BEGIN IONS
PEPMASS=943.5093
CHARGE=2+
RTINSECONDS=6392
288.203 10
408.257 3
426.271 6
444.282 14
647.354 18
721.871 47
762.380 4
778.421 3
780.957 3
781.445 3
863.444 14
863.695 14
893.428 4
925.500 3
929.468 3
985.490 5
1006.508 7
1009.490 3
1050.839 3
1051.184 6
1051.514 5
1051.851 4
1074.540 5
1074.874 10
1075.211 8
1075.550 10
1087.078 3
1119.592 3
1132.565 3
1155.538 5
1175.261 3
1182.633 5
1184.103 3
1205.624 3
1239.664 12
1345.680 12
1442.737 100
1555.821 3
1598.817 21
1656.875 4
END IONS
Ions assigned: [(288.203, "y2+"), (647.354, "y5+"), (762.380, "y6+"), (893.428, "y7+"), (1006.508, "y8+"), (1119.592, "y9+"), (1345.680, "y11+"), (1442.737, "y12+"), (721.871, "y12++"), (1555.821, "y13+"), (778.421, "y13++"), (1656.875, "y14+"), (444.282, "b4+"), (1239.664, "b11+"), (1598.817, "b14+"), (426.271, "b4-H2O+")]
Peptide matches:
1. KTTLPPEILMDIMDLR | 0.99
Elemental formula: C83H144N20O25S2; Precursor error: -0.7 ppm; Bonds covered: 10 of 15; Residues the ladder does not order: K1-T2, P6-E7, I12-D14, L15-R16

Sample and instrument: Sample details: organism: acid mine drainage microbial community; material: biofilm; time: time point 0; setting: laboratory bioreactor, 40 °C, aerobic. Protein cleavage by trypsin. Instrument: LTQ Orbitrap Velos; fragmentation: CID.